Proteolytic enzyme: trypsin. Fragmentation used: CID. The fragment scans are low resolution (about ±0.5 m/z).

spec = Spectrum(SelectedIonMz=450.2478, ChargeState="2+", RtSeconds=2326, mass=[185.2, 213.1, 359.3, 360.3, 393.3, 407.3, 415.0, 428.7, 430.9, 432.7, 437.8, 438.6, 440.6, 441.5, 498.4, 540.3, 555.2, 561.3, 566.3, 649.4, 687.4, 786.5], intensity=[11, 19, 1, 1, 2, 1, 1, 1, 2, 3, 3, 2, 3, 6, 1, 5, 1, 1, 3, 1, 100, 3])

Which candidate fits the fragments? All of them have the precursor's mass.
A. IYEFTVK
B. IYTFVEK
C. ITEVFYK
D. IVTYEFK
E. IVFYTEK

IVFYTEK, candidate E. Count of matched b and y ions: 2 for A, 2 for B, 2 for C, 4 for D and 6 for E.

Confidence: almost certain, 98%
Ions assigned: 185.2 -> a2; 213.1 -> b2; 441.5 -> parent-H2O(2+); 540.3 -> y4; 687.4 -> y5; 786.5 -> y6